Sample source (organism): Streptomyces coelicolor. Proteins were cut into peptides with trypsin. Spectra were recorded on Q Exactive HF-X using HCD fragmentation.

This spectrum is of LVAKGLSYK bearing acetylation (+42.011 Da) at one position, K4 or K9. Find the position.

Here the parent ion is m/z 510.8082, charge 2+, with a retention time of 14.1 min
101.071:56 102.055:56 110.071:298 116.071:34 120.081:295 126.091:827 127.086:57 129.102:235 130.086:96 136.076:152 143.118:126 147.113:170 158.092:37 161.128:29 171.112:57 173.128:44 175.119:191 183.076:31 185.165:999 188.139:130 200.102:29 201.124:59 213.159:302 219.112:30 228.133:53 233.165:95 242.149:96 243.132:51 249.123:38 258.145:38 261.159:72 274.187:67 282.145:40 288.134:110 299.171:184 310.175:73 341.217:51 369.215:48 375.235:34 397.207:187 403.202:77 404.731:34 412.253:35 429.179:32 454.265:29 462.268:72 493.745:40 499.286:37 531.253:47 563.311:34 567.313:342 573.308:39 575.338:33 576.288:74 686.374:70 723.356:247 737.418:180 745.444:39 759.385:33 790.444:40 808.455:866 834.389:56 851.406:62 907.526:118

The site is K4, that is, LVAK(+42.01)GLSYK. Supporting ion data: y1 at 147.113, y3 at 397.207 and y5 at 567.313. Fit: K4, not K9.

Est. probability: 99%
Matched peaks:
185.165	a2
808.455	y7
126.091	immonium K(ac)-17
567.313	y5
213.159	b2
129.102	y1-18
397.207	y3
299.171	internal AK(+42.01)G
737.418	y6
147.113	y1
136.076	immonium Y
143.118	immonium K(ac)
907.526	y8
242.149	internal AK(+42.01)
130.086	y1-17
310.175	y2
201.124	internal LS
171.112	internal VA
228.133	internal K(+42.01)G
341.217	internal VAK(+42.01)
369.215	y6^2
173.128	internal LS-28
790.444	y7-18
258.145	internal GLS
412.253	internal AK(+42.01)GL
404.731	y7^2
454.265	y8^2